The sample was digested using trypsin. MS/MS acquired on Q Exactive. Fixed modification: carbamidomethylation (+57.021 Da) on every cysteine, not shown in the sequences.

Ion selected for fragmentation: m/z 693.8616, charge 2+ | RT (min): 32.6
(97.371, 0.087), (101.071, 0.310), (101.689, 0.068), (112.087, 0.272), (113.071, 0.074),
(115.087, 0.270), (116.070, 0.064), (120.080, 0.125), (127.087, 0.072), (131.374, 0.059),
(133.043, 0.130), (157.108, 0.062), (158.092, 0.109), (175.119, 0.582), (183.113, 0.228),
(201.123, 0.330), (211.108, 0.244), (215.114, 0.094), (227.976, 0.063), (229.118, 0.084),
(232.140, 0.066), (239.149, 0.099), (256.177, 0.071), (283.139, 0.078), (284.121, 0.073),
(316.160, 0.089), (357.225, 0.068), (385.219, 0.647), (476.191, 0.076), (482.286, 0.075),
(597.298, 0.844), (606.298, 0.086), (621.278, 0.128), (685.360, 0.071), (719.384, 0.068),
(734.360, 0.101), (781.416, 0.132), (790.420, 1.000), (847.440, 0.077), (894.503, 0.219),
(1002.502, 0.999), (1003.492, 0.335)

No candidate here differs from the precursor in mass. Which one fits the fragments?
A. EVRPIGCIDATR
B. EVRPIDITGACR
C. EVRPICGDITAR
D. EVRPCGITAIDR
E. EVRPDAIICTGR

E

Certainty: firm
Peak annotations: 112.087 (imm R-NH3), 133.043 (imm C(cam)), 157.108 (y1-H2O), 158.092 (y1-NH3), 175.119 (y1), 201.123 (a2), 211.108 (b2-H2O), 215.114 (y2-NH3), 229.118 (b2), 232.140 (y2), 256.177 (internal-VR), 284.121 (internal-PDA), 316.160 (y3-NH3), 357.225 (a3), 385.219 (b3), 476.191 (y4-NH3), 597.298 (b5), 606.298 (y5), 719.384 (y6), 781.416 (b7), 790.420 (y7), 894.503 (b8), 1002.502 (y9)